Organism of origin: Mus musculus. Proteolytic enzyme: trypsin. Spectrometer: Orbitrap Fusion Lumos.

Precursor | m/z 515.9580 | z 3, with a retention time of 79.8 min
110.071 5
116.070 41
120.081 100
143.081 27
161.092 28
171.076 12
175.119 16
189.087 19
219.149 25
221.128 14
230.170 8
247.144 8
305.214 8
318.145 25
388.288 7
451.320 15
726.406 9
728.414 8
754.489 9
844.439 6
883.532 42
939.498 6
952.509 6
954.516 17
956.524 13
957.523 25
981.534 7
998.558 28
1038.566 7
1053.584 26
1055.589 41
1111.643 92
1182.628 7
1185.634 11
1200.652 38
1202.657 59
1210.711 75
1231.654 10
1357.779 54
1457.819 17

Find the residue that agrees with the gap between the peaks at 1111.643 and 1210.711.
Measured gap 99.068 versus residue mass 99.068: a match to valine (V).

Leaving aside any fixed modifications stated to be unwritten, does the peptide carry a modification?
Yes (a TMTpro tag on K9).

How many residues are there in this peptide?
The peptide has 10 residues.

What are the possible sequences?
STFVLDEFK[TMTpro]R
Chance of being right: 99%

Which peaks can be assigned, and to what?
175.119 (y1); 754.489 (y3); 883.532 (y4); 998.558 (y5); 1111.643 (y6); 1210.711 (y7); 1357.779 (y8); 189.087 (b2); 981.534 (y5-NH3); 171.076 (b2-H2O); 318.145 (b3-H2O); 161.092 (a2); 219.149 (int(FV-CO)); 247.144 (int(FV)); 120.081 (imm F); 305.214 (intact tag)

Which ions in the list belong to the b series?
b2.